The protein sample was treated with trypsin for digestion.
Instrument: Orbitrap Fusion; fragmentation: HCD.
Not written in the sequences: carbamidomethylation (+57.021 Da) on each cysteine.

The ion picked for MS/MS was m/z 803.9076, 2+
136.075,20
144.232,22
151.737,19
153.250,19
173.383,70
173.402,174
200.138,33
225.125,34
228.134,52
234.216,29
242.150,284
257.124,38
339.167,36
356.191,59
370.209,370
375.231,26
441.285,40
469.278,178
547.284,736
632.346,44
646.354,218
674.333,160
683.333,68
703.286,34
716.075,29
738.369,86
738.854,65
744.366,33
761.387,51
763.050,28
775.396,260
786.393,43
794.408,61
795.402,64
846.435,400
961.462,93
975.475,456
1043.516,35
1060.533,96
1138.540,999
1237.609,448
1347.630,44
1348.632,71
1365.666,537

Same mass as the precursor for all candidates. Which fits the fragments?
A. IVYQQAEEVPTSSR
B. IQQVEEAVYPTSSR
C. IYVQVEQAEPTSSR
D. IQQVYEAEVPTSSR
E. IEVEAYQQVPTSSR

D - IQQVYEAEVPTSSR. b and y ions that find a matching peak: 7 for A, 9 for B, 2 for C, 16 for D and 4 for E.

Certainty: 99%
Assigned peaks: Y immonium = 136.075 | internal-QV-CO = 200.138 | b2-NH3 = 225.125 | internal-QV = 228.134 | b2 = 242.150 | internal-QQ = 257.124 | internal-QQV = 356.191 | b3 = 370.209 | a4 = 441.285 | b4 = 469.278 | y5 = 547.284 | b5 = 632.346 | y6 = 646.354 | y12-H2O++ = 674.333 | y12++ = 683.333 | y13-NH3++ = 738.854 | b6 = 761.387 | y7 = 775.396 | precursor-NH3++ = 795.402 | y8 = 846.435 | b8 = 961.462 | y9 = 975.475 | b9-NH3 = 1043.516 | b9 = 1060.533 | y10 = 1138.540 | y11 = 1237.609 | y12-NH3 = 1348.632 | y12 = 1365.666